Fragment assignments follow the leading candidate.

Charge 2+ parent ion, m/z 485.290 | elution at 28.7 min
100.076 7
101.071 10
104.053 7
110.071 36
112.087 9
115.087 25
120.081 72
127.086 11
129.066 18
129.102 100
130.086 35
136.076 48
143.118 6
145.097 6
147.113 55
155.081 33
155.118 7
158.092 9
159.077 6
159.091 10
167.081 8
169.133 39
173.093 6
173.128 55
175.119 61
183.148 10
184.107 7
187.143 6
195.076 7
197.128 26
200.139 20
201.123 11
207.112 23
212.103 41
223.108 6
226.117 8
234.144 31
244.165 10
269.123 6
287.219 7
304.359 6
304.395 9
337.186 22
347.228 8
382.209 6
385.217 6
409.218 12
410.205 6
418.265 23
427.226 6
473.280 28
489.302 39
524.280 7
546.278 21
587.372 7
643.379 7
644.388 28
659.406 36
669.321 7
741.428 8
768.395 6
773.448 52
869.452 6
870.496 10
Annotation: 129.102 = y1-H2O+ | 147.113 = y1+ | 773.448 = y8+ | 169.133 = a2+ | 489.302 = y5+ | 659.406 = y7+ | 130.086 = y1-NH3+ | 234.144 = y2+ | 197.128 = b2+ | 418.265 = y4+ | 870.496 = y9+ | 347.228 = y3+ | 524.280 = int PNGLAA | 269.123 = int PNG | 382.209 = int PNGL
Match: VPNGLAALSK
Probability: 50%
Alternative assignments: VPNGLAAISK, 50%
The I/L forms fit the peaks equally well.
Observed mass: 968.565 Da

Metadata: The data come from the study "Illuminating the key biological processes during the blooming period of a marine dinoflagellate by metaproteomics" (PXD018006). Sample organism: Prorocentrum donghaiense. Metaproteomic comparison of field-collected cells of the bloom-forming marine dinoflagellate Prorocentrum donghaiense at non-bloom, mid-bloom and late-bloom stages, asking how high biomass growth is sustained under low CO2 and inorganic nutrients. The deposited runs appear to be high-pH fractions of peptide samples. The sample: material: cells (field phytoplankton); setting: coastal sea, dinoflagellate bloom area; extract: tryptic peptides, high-pH reversed-phase fraction. Cleavage enzyme: trypsin. Instrument: Q Exactive HF; fragmentation: HCD.